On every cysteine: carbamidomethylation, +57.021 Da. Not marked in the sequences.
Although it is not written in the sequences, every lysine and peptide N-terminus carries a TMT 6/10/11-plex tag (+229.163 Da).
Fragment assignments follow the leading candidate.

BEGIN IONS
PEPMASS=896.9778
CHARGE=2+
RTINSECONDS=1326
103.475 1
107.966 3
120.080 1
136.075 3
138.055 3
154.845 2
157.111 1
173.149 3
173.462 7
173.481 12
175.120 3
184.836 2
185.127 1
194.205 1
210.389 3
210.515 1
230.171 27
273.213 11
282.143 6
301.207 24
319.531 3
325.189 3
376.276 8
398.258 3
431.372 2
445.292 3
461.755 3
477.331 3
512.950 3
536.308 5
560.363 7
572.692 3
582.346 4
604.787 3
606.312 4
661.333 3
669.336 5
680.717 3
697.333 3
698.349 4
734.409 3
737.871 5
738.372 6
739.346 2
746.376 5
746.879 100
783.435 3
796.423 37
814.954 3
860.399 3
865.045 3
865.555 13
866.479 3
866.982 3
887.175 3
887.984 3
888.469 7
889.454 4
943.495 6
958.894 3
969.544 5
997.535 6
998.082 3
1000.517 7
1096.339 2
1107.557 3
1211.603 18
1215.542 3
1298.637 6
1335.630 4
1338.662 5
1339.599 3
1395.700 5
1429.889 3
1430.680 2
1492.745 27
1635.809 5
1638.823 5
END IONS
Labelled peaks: F immonium 120.080; Y immonium 136.075; cleaved tag 230.171; a1 273.213; int(PPS) 282.143; b1 301.207; y1 376.276; b2 398.258; y2 536.308; b4 582.346; y8++ 606.312; y10++ 698.349; y11-H2O++ 737.871; y11-NH3++ 738.372; y11++ 746.879; y4 796.423; prec-H2O++ 887.984; prec-NH3++ 888.469; y5 943.495; a8 969.544; b8 997.535; y6 1000.517; y8 1211.603; y9 1298.637; y10 1395.700; y11 1492.745
Shortlist:
  APPSPNGFPYCK (high)
Backbone bonds with an ion: 9 of 11 | Organism: Chlamydomonas reinhardtii | Measured neutral mass: 1791.941 Da

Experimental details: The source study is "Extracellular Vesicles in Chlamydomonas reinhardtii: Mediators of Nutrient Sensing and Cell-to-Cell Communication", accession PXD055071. The sample material stems from Chlamydomonas reinhardtii. The sample: material: extracellular vesicles from culture medium. The protein sample was treated with trypsin for digestion. Mass spectrometer: Orbitrap Fusion. Fragmentation method: HCD.